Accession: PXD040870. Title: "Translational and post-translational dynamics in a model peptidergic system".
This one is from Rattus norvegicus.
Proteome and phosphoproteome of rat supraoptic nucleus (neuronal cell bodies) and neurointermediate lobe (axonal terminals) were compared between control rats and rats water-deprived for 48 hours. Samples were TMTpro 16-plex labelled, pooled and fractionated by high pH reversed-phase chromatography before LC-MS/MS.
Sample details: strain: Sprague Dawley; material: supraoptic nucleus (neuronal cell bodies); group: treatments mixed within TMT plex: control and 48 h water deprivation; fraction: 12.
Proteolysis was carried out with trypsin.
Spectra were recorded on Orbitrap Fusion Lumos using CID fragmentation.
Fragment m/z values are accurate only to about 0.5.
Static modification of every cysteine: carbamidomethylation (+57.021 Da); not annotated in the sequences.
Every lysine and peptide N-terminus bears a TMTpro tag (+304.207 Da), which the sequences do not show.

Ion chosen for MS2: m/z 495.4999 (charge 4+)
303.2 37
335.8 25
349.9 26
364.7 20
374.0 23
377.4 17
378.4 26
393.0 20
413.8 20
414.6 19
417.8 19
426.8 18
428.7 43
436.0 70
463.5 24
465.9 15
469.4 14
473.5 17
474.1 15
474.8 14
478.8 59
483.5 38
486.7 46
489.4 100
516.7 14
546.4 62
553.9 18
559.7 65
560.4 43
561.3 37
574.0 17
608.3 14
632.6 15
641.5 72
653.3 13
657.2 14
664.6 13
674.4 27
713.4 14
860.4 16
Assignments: 303.2 = y2, 489.4 = y4, 546.4 = y5, 674.4 = y6, 860.4 = y8, 641.5 = y13++, 349.9 = b4++, 378.4 = b5++, 413.8 = b6++, 463.5 = b7++, 560.4 = b9++, 653.3 = b11++, 436.0 = b11+++, 478.8 = b12+++
Possible sequences:
#1 GQAHGAVGHGEQGGEQR (confident)
Molecular formula: C74[13C]7H128N28[15N]2O28; Error: +0.8 ppm; Cleavages seen: 9 of 16; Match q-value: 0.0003; Protein: N-terminal amino-acid N(alpha)-acetyltransferase NatA (Naa10, A0A8I6A9B2); Order not shown by the fragments: G1-H4, G8-H9, G10-E11, G14-E15, Q16-R17